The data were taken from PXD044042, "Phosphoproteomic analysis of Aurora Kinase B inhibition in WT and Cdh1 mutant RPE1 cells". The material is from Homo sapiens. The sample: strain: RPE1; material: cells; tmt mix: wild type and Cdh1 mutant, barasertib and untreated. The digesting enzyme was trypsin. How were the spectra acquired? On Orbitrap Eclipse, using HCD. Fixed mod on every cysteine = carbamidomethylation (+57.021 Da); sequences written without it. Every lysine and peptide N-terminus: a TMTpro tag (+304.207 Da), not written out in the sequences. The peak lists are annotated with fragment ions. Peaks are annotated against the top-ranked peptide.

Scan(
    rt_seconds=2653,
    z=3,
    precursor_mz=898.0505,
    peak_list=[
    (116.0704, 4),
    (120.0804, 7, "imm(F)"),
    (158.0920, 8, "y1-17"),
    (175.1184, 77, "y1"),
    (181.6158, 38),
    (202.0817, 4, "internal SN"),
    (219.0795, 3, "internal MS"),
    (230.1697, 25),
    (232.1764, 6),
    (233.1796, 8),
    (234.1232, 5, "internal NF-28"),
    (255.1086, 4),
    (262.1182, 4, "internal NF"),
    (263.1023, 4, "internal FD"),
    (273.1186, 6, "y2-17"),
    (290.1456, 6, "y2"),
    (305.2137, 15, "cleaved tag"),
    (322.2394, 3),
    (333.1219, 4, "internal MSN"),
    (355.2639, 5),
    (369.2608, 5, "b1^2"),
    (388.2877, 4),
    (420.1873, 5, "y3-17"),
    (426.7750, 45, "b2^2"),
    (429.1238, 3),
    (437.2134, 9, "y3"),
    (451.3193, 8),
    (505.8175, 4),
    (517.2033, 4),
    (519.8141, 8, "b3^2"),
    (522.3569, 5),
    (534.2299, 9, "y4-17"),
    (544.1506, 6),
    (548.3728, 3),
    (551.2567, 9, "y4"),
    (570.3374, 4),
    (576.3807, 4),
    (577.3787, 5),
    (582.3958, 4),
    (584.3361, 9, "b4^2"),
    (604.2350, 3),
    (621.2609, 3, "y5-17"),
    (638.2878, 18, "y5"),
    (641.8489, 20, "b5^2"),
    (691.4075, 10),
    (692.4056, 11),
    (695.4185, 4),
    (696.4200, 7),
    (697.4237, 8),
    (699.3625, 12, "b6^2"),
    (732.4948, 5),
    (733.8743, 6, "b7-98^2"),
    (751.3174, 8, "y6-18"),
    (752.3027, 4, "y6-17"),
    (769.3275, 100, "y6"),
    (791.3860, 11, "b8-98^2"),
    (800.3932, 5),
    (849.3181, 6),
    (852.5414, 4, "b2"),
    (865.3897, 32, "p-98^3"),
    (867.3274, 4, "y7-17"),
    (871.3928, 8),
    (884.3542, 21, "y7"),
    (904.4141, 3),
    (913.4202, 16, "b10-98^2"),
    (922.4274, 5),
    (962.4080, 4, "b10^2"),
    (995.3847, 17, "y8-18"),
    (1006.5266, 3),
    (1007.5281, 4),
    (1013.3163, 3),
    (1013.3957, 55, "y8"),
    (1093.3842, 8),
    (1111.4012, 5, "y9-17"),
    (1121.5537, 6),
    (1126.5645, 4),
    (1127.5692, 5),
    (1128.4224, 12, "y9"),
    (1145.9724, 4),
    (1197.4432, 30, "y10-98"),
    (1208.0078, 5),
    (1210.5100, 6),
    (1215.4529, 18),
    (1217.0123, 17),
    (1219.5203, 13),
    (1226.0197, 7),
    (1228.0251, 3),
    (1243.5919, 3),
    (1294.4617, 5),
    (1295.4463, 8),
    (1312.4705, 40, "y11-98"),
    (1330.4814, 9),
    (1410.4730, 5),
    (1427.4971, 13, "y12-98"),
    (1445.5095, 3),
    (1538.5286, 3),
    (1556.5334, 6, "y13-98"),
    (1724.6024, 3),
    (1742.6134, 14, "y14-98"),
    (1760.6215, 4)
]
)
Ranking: {"KDWEDDS[Phospho]DEDMSNFDR": "confident"}
Molecular formula: C97[13C]14H165N24[15N]4O45PS
Theoretical neutral mass: 2691.1293 Da
Precursor mass error: +0.1 ppm
Bonds covered: 15 of 15
Taxon: Homo sapiens
Termini: one end was not made by the enzyme
Stretches of unproven order: none